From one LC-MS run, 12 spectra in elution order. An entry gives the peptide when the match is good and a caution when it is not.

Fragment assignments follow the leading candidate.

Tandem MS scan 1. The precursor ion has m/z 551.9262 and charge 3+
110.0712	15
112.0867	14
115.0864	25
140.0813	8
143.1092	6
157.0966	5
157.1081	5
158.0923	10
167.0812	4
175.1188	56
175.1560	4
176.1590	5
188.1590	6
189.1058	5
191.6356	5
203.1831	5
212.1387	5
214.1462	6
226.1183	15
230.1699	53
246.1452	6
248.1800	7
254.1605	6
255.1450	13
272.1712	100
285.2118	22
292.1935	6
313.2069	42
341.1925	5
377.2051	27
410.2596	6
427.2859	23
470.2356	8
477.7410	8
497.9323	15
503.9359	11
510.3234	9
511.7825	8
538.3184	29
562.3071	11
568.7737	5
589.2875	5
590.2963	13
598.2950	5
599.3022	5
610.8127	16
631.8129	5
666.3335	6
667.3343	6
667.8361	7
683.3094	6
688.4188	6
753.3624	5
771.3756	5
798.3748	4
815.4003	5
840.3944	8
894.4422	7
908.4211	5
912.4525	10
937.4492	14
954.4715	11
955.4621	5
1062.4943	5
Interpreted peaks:
| m/z | ion |
|---|---|
| 112.0867 | imm R-NH3 |
| 157.1081 | y1-H2O |
| 158.0923 | y1-NH3 |
| 175.1188 | y1 |
| 230.1699 | cleaved tag |
| 254.1605 | y2-H2O |
| 255.1450 | y2-NH3 |
| 272.1712 | y2 |
| 341.1925 | y3-H3PO4 |
| 377.2051 | b1 |
| 410.2596 | b2-CH4SO |
| 470.2356 | y4-H3PO4 |
| 477.7410 | y9-H3PO4²⁺ |
| 538.3184 | b3-CH4SO |
| 590.2963 | y11-H3PO4²⁺ |
| 599.3022 | b9-H2O²⁺ |
| 912.4525 | b7-H2O |
| 954.4715 | y9-H3PO4 |
Proposed peptides:
1. [TMT6plex]-M[Oxidation]PQPSSGRES[Phospho]PR: 85%
2. [TMT6plex]-M[Oxidation]PQPS[Phospho]SGRESPR: 10%
Monoisotopic mass: 1652.7545 Da
Mass error: +1.4 ppm
Share of listed intensity explained: 48%
From protein: NADH dehydrogenase [ubiquinone] flavoprotein 3, mitochondrial (NDUFV3, P56181)
Location: 96-107
Stretches of unproven order: P2-S10

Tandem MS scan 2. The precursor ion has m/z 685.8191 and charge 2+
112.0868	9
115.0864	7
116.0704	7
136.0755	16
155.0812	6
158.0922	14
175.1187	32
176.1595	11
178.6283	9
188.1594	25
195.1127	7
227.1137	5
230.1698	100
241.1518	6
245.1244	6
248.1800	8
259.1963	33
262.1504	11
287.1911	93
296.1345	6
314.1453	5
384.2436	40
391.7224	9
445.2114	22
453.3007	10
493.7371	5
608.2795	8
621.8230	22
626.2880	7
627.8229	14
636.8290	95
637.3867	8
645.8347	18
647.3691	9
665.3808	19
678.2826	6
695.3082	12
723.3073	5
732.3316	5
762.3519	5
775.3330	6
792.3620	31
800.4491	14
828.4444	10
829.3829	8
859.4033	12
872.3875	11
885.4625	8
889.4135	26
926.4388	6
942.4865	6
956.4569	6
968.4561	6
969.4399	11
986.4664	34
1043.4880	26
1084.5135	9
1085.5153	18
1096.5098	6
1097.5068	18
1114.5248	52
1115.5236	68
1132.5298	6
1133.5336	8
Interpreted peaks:
| m/z | ion |
|---|---|
| 112.0868 | imm R-NH3 |
| 136.0755 | imm Y |
| 158.0922 | y1-NH3 |
| 175.1187 | y1 |
| 195.1127 | PP internal |
| 230.1698 | cleaved tag |
| 245.1244 | y2-NH3 |
| 259.1963 | a1 |
| 262.1504 | y2 |
| 287.1911 | b1 |
| 384.2436 | b2 |
| 445.2114 | y5-H3PO4 |
| 453.3007 | a3 |
| 493.7371 | y10-H3PO4²⁺ |
| 608.2795 | y6-H3PO4 |
| 636.8290 | parent-H3PO4²⁺ |
| 637.3867 | a5 |
| 647.3691 | b5-H2O |
| 665.3808 | b5 |
| 695.3082 | y7-H3PO4 |
| 792.3620 | y8-H3PO4 |
| 800.4491 | a6 |
| 828.4444 | b6 |
| 885.4625 | b7 |
| 889.4135 | y9-H3PO4 |
| 942.4865 | b8 |
| 986.4664 | y10-H3PO4 |
Proposed peptides:
1. [TMT6plex]-GPPPSYGGS[Phospho]SR: 95%
Monoisotopic mass: 1369.6230 Da
Mass error: +0.4 ppm
Share of listed intensity explained: 59%
Stretches of unproven order: P3-S5

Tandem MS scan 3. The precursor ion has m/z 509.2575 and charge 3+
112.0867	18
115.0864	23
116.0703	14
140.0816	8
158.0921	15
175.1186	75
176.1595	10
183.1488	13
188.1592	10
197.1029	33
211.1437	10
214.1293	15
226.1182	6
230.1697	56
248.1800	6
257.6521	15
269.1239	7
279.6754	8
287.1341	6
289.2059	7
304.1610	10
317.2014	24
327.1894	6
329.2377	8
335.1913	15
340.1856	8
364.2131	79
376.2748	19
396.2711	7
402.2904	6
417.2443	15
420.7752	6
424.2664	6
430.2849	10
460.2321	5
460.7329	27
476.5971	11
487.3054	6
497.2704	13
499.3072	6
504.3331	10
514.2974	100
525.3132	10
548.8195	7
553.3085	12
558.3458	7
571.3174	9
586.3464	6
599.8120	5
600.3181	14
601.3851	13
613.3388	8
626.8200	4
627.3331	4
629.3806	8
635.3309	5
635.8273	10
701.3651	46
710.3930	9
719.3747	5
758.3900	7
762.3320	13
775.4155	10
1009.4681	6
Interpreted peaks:
| m/z | ion |
|---|---|
| 112.0867 | imm R-NH3 |
| 158.0921 | y1-NH3 |
| 175.1186 | y1 |
| 183.1488 | PL-CO internal |
| 211.1437 | PL internal |
| 214.1293 | GR internal |
| 230.1697 | cleaved tag |
| 257.6521 | y4²⁺ |
| 287.1341 | y2-NH3 |
| 289.2059 | a1 |
| 304.1610 | y2 |
| 317.2014 | b1 |
| 327.1894 | y5-NH3²⁺ |
| 340.1856 | PLE internal |
| 364.2131 | y6²⁺ |
| 402.2904 | a2 |
| 417.2443 | y3 |
| 424.2664 | GRPL internal |
| 430.2849 | b2 |
| 476.5971 | parent-H3PO4³⁺ |
| 497.2704 | y4-NH3 |
| 499.3072 | b3-H3PO4 |
| 514.2974 | y4 |
| 627.3331 | b10-H3PO4²⁺ |
| 701.3651 | b5-H3PO4 |
| 710.3930 | y6-NH3 |
| 758.3900 | b6-H3PO4 |
Proposed peptides:
1. [TMT6plex]-SIS[Phospho]SDGRPLER: 65%
2. [TMT6plex]-SISS[Phospho]DGRPLER: 30%
From protein: Signal-induced proliferation-associated 1-like protein 1 (SIPA1L1, O43166)
Location: 1114-1124

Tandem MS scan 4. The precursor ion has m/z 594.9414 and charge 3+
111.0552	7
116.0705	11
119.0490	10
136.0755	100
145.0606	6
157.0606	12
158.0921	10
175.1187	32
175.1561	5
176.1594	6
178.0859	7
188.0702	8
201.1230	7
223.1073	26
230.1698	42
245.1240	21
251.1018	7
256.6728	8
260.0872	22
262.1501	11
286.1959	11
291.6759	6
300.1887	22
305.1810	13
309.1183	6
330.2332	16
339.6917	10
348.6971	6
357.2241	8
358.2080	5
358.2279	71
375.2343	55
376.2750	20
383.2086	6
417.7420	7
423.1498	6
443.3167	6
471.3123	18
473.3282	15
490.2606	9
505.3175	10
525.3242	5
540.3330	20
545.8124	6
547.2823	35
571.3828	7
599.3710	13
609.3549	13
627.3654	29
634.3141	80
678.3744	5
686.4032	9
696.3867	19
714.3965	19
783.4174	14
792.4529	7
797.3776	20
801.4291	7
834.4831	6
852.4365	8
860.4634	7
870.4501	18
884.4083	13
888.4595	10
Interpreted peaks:
| m/z | ion |
|---|---|
| 136.0755 | imm Y |
| 145.0606 | SG internal |
| 158.0921 | y1-NH3 |
| 175.1187 | y1 |
| 201.1230 | IS internal |
| 223.1073 | SY-CO internal |
| 230.1698 | cleaved tag |
| 245.1240 | y2-NH3 |
| 251.1018 | SY internal |
| 260.0872 | SGD internal |
| 262.1501 | y2 |
| 330.2332 | a1 |
| 357.2241 | y3-H2O |
| 358.2080 | y3-NH3 |
| 358.2279 | b1 |
| 375.2343 | y3 |
| 423.1498 | YSGD internal |
| 443.3167 | a2 |
| 471.3123 | b2 |
| 490.2606 | y4 |
| 540.3330 | b3-H3PO4 |
| 547.2823 | y5 |
| 627.3654 | b4-H3PO4 |
| 634.3141 | y6 |
| 714.3965 | b5-H3PO4 |
| 797.3776 | y7 |
| 801.4291 | b6-H3PO4 |
| 884.4083 | y8 |
| 888.4595 | b7-H3PO4 |
Proposed peptides:
1. [TMT6plex]-QLS[Phospho]SSSSYSGDISR: 80%
2. [TMT6plex]-QLSS[Phospho]SSSYSGDISR: 10%
3. [TMT6plex]-QLSSS[Phospho]SSYSGDISR: 5%
From protein: Multidrug resistance-associated protein 1 (ABCC1, P33527)
Location: 913-926

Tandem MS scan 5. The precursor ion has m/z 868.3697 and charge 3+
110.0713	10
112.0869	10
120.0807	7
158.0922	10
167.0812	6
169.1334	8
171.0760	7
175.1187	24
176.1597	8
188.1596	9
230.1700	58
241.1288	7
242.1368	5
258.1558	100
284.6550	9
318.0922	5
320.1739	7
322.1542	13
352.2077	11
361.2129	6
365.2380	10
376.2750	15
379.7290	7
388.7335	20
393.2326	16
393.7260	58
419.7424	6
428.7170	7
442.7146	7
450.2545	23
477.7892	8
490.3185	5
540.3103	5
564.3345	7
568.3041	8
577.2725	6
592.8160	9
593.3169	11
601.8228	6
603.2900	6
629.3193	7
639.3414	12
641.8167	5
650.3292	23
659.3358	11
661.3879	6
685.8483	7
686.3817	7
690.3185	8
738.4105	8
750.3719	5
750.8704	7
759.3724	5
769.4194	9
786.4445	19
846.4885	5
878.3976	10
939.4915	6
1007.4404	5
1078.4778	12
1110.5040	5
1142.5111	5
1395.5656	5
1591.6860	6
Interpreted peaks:
| m/z | ion |
|---|---|
| 112.0869 | imm R-NH3 |
| 120.0807 | imm F |
| 158.0922 | y1-NH3 |
| 175.1187 | y1 |
| 230.1700 | cleaved tag |
| 258.1558 | y2-CH4SO |
| 318.0922 | SDD internal |
| 322.1542 | y2 |
| 352.2077 | b4²⁺ |
| 365.2380 | a1 |
| 393.2326 | b1 |
| 393.7260 | b5-H3PO4²⁺ |
| 442.7146 | b5²⁺ |
| 450.2545 | b2 |
| 592.8160 | b9-H3PO4²⁺ |
| 593.3169 | b9-H3PO4²⁺+i |
| 650.3292 | b10-H3PO4²⁺ |
| 685.8483 | b11-H3PO4²⁺ |
| 686.3817 | b4-NH3 |
| 690.3185 | b10-H2O²⁺ |
| 750.3719 | b12-H3PO4²⁺ |
| 750.8704 | b12-H3PO4²⁺+i |
| 786.4445 | b5-H3PO4 |
Proposed peptides:
1. [TMT6plex]-YGPRT[Phospho]PVSDDAESTSM[Oxidation]FDM[Oxidation]R: 99%
Monoisotopic mass: 2602.0920 Da
Mass error: -1.8 ppm
Share of listed intensity explained: 59%
From protein: LIM and calponin homology domains-containing protein 1 (LIMCH1, Q9UPQ0)
Location: 313-332
Stretches of unproven order: P3-R4, P6-D18

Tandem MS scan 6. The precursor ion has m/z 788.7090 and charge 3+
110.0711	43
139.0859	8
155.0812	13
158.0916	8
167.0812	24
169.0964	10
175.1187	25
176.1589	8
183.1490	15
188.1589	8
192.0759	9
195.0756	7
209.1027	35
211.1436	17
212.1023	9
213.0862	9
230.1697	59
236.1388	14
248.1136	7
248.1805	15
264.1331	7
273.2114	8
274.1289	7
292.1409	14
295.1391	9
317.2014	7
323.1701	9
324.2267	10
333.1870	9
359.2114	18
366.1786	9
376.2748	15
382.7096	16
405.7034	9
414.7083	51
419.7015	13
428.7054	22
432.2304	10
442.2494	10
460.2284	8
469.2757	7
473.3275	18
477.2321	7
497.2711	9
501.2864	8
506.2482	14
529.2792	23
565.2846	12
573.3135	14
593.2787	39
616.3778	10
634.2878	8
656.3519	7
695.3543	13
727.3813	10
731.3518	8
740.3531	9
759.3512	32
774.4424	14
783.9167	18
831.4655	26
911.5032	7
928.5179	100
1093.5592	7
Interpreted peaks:
| m/z | ion |
|---|---|
| 158.0916 | y1-NH3 |
| 175.1187 | y1 |
| 212.1023 | PGG internal |
| 230.1697 | cleaved tag |
| 333.1870 | y3 |
| 359.2114 | b1 |
| 442.2494 | b2-CH4SO |
| 497.2711 | PGGTAL internal |
| 506.2482 | b2 |
| 529.2792 | b3-CH4SO |
| 565.2846 | a3 |
| 593.2787 | b3 |
| 616.3778 | y6 |
| 759.3512 | b5-H3PO4 |
| 774.4424 | y8 |
| 831.4655 | y9 |
| 928.5179 | y10 |
Proposed peptides:
1. [TMT6plex]-EM[Oxidation]SPS[Phospho]PPAAQDPGGTALVSAR: 98%
Monoisotopic mass: 2363.1031 Da
Mass error: +0.9 ppm
Share of listed intensity explained: 40%
From protein: Centrosomal protein of 170 kDa protein B (CEP170B, Q9Y4F5)
Location: 984-1004
Stretches of unproven order: P4-D11, G14-T15, A16-V18, S19-A20

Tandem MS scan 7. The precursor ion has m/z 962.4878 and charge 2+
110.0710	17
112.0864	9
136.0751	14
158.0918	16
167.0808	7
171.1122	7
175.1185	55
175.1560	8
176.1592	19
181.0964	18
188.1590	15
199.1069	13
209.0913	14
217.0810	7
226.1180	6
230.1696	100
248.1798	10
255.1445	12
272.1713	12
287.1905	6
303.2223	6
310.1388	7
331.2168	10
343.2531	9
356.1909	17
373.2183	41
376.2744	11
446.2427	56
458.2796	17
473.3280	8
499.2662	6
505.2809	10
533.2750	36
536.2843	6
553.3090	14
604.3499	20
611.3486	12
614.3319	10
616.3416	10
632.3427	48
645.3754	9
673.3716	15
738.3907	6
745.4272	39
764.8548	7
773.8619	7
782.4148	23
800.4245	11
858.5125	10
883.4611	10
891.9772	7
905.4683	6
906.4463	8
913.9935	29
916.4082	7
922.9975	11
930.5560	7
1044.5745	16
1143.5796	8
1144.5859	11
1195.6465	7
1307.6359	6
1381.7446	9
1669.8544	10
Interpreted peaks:
| m/z | ion |
|---|---|
| 112.0864 | imm R-NH3 |
| 158.0918 | y1-NH3 |
| 171.1122 | TP-CO internal |
| 175.1185 | y1 |
| 181.0964 | TP-H2O internal |
| 199.1069 | TP internal |
| 230.1696 | cleaved tag |
| 303.2223 | a1 |
| 331.2168 | b1 |
| 356.1909 | y3-NH3 |
| 373.2183 | y3 |
| 446.2427 | b2 |
| 505.2809 | a3 |
| 533.2750 | b3 |
| 553.3090 | y5-H3PO4 |
| 604.3499 | a4 |
| 614.3319 | b4-H2O |
| 632.3427 | b4 |
| 745.4272 | b5 |
| 782.4148 | y7-H3PO4 |
| 858.5125 | b6 |
| 1044.5745 | b8 |
Proposed peptides:
1. [TMT6plex]-TDSVIIADQTPT[Phospho]PTR: 75%
2. [TMT6plex]-TDSVIIADQT[Phospho]PTPTR: 20%
From protein: Cyclic AMP-dependent transcription factor ATF-7 (ATF7, P17544)
Location: 42-56

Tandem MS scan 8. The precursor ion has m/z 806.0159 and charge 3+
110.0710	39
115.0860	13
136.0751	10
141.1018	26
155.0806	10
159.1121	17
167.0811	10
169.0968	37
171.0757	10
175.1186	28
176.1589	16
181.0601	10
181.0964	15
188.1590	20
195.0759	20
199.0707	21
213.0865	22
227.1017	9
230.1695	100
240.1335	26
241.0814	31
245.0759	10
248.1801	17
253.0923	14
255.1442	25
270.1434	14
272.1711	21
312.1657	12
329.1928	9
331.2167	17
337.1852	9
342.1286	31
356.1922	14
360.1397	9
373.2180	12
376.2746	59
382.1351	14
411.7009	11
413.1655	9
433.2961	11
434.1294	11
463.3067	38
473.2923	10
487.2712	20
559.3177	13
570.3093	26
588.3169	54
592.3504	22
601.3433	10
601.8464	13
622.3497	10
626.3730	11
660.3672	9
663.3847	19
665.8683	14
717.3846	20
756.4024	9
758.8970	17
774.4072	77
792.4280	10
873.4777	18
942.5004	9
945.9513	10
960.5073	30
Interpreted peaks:
| m/z | ion |
|---|---|
| 175.1186 | y1 |
| 230.1695 | cleaved tag |
| 255.1442 | y2-NH3 |
| 272.1711 | y2 |
| 331.2167 | b1 |
| 356.1922 | y3-NH3 |
| 373.2180 | y3 |
| 487.2712 | b3-H3PO4 |
| 559.3177 | y5 |
| 588.3169 | b4-H3PO4 |
| 660.3672 | y6 |
| 717.3846 | y7 |
| 756.4024 | y8-H2O |
| 774.4072 | y8 |
| 873.4777 | y9 |
| 942.5004 | y10-H2O |
| 960.5073 | y10 |
Proposed peptides:
1. [TMT6plex]-TSS[Phospho]TC[Carbamidomethyl]S[Phospho]NESLSVGGTSVTPR: 30%
2. [TMT6plex]-TS[Phospho]STC[Carbamidomethyl]S[Phospho]NESLSVGGTSVTPR: 20%
3. [TMT6plex]-TSS[Phospho]TC[Carbamidomethyl]SNES[Phospho]LSVGGTSVTPR: 15%
4. [TMT6plex]-TS[Phospho]STC[Carbamidomethyl]SNES[Phospho]LSVGGTSVTPR: 10%

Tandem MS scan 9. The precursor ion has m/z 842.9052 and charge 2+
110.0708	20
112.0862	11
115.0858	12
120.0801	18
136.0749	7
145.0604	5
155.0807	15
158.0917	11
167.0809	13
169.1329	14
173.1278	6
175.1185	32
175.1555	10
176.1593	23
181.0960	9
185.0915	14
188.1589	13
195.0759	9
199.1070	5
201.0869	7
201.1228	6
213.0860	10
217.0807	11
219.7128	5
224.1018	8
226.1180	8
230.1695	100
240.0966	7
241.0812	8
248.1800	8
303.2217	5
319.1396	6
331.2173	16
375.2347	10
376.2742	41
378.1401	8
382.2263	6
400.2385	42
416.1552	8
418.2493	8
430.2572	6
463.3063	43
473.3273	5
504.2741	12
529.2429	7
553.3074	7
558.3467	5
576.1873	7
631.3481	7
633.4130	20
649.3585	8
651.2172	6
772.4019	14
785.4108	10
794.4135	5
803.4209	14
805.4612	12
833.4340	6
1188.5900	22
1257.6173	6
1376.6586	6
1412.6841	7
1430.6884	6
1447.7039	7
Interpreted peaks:
| m/z | ion |
|---|---|
| 112.0862 | imm R-NH3 |
| 158.0917 | y1-NH3 |
| 175.1185 | y1 |
| 230.1695 | cleaved tag |
| 303.2217 | a1 |
| 331.2173 | b1 |
| 375.2347 | y3 |
| 400.2385 | b2-H2O |
| 418.2493 | b2 |
| 504.2741 | y4 |
| 772.4019 | b5 |
Proposed peptides:
1. [TMT6plex]-TSPQELS[Phospho]EELSR: 90%
2. [TMT6plex]-TS[Phospho]PQELSEELSR: 5%
Monoisotopic mass: 1683.7920 Da
Mass error: +2.3 ppm
Share of listed intensity explained: 31%
From protein: E3 ubiquitin-protein ligase NEDD4-like (NEDD4L, Q96PU5)
Location: 302-313
Stretches of unproven order: P3-E5, L6-E8, L10-S11

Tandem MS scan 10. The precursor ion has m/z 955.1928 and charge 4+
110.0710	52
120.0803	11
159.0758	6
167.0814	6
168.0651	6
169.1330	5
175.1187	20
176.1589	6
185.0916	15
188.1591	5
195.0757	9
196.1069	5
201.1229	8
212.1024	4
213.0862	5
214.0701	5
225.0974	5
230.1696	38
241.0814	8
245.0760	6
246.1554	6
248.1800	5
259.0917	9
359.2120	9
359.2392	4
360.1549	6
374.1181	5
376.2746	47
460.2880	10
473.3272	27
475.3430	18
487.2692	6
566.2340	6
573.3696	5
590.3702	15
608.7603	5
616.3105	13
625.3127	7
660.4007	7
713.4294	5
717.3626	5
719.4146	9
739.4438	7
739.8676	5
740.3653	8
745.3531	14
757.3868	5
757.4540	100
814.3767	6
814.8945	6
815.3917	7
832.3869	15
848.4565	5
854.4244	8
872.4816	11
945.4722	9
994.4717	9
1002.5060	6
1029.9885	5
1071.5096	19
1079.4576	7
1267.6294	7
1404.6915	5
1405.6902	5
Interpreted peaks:
| m/z | ion |
|---|---|
| 110.0710 | imm H |
| 120.0803 | imm F |
| 159.0758 | TG internal |
| 167.0814 | SP-H2O internal |
| 175.1187 | y1 |
| 185.0916 | SP internal |
| 201.1229 | SL internal |
| 213.0862 | DP internal |
| 225.0974 | HS internal |
| 230.1696 | cleaved tag |
| 241.0814 | EE-H2O internal |
| 245.0760 | ED internal |
| 259.0917 | EE internal |
| 359.2120 | b1 |
| 359.2392 | y3 |
| 360.1549 | PFD internal |
| 460.2880 | y4 |
| 487.2692 | b2 |
| 573.3696 | y5 |
| 616.3105 | b3 |
| 660.4007 | y6 |
| 717.3626 | a4 |
| 739.4438 | y7-H2O |
| 745.3531 | b4 |
| 757.4540 | y7 |
| 814.3767 | b5-H2O |
| 814.8945 | b13-H3PO4²⁺ |
| 815.3917 | b13-H3PO4²⁺+i |
| 832.3869 | b5 |
| 872.4816 | y8 |
| 945.4722 | b6 |
| 994.4717 | b16-H3PO4²⁺ |
| 1029.9885 | b17-H3PO4²⁺ |
| 1071.5096 | b8-H3PO4 |
| 1267.6294 | b10-H3PO4 |
| 1404.6915 | b11-H3PO4 |
| 1405.6902 | b11-H3PO4+i |
Proposed peptides:
1. [TMT6plex]-EQEESLGS[Phospho]PVHHSPFDAQTTGDGTEDPSLTALR: 85%
2. [TMT6plex]-EQEESLGSPVHHS[Phospho]PFDAQTTGDGTEDPSLTALR: 10%
Monoisotopic mass: 3816.7319 Da
Mass error: +2.7 ppm
Share of listed intensity explained: 66%
From protein: Palmdelphin (PALMD, Q9NP74)
Location: 508-540
Stretches of unproven order: G7-E25, A31-L32

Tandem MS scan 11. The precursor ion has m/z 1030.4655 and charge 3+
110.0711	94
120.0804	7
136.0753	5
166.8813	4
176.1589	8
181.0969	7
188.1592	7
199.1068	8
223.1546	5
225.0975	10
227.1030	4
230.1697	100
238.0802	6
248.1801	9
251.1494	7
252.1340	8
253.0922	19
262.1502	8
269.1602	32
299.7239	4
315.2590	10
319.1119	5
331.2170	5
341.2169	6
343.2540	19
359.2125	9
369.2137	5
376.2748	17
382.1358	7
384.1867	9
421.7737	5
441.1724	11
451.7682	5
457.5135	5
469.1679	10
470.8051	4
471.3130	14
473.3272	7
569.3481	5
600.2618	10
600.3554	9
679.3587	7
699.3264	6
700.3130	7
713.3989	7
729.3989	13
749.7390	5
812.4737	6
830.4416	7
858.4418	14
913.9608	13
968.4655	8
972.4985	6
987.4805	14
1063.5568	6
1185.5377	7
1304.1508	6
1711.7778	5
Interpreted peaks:
| m/z | ion |
|---|---|
| 110.0711 | imm H |
| 230.1697 | cleaved tag |
| 251.1494 | y2-H2O |
| 269.1602 | y2 |
| 315.2590 | a1 |
| 343.2540 | b1 |
| 369.2137 | VPTA internal |
| 382.1358 | EDH internal |
| 384.1867 | y3 |
| 469.1679 | SEDH internal |
| 471.3130 | b2 |
| 600.2618 | y5 |
| 600.3554 | b3 |
| 699.3264 | y6 |
| 729.3989 | b4 |
| 830.4416 | a5 |
| 858.4418 | b5 |
| 968.4655 | y9 |
| 987.4805 | b6 |
| 1185.5377 | b8-H3PO4 |
Proposed peptides:
1. [TMT6plex]-LQEEEEES[Phospho]NTS[Phospho]K[TMT6plex]VPTAVSEDHL: 35%
2. [TMT6plex]-LQEEEEES[Phospho]NT[Phospho]SK[TMT6plex]VPTAVSEDHL: 30%
3. [TMT6plex]-LQEEEEESNT[Phospho]S[Phospho]K[TMT6plex]VPTAVSEDHL: 15%
4. [TMT6plex]-LQEEEEES[Phospho]NTSK[TMT6plex]VPT[Phospho]AVSEDHL: 5%
From protein: Choline/ethanolamine transporter FLVCR2 (FLVCR2, Q9UPI3)
Location: 505-526

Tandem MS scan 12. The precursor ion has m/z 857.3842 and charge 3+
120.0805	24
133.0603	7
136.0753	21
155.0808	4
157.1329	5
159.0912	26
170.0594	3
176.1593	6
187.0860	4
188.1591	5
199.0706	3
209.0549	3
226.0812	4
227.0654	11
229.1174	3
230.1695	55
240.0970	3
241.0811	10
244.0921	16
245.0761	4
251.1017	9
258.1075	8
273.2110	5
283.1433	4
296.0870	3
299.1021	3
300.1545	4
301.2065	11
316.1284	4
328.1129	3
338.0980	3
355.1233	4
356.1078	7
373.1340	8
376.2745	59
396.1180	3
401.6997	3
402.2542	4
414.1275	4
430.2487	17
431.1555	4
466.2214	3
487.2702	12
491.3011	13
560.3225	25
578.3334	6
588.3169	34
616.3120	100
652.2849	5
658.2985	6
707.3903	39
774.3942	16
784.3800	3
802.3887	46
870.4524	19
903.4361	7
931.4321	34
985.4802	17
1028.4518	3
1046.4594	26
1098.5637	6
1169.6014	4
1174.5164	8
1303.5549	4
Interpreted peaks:
| m/z | ion |
|---|---|
| 120.0805 | imm F |
| 136.0753 | imm Y |
| 159.0912 | imm W |
| 227.0654 | ED-H2O internal |
| 229.1174 | LD internal |
| 230.1695 | cleaved tag |
| 240.0970 | QE-H2O internal |
| 244.0921 | DQ internal |
| 245.0761 | ED internal |
| 258.1075 | QE internal |
| 273.2110 | a1 |
| 300.1545 | ALD internal |
| 301.2065 | b1 |
| 316.1284 | EW internal |
| 355.1233 | EDQ-H2O internal |
| 373.1340 | EDQ internal |
| 376.2745 | y1 |
| 402.2542 | a2 |
| 430.2487 | b2 |
| 431.1555 | WED internal |
| 487.2702 | b3 |
| 491.3011 | y2 |
| 560.3225 | y3-H3PO4 |
| 588.3169 | a4 |
| 616.3120 | b4 |
| 658.2985 | y3 |
| 707.3903 | y4-H3PO4 |
| 774.3942 | a5 |
| 784.3800 | b5-H2O |
| 802.3887 | b5 |
| 870.4524 | y5-H3PO4 |
| 903.4361 | a6 |
| 931.4321 | b6 |
| 985.4802 | y6-H3PO4 |
| 1028.4518 | b7-H2O |
| 1046.4594 | b7 |
| 1098.5637 | y7-H3PO4 |
| 1169.6014 | y8-H3PO4 |
| 1174.5164 | b8 |
| 1303.5549 | b9 |
Proposed peptides:
1. [TMT6plex]-AEGEWEDQEALDYFS[Phospho]DK[TMT6plex]: 99%
Monoisotopic mass: 2569.1303 Da
Mass error: +0.2 ppm
Share of listed intensity explained: 87%
From protein: Bcl-2-associated transcription factor 1 (BCLAF1, Q9NYF8)
Location: 371-387
Stretches of unproven order: A10-F14

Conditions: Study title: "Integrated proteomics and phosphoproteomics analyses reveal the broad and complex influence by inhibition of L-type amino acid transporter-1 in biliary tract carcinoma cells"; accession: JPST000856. The biological source of the sample is Homo sapiens. Sample conditions: strain: KKU-100; material: biliary tract cancer cells; extract: IMAC phosphopeptide enrichment. Protease: trypsin. Acquisition instrument: Q Exactive.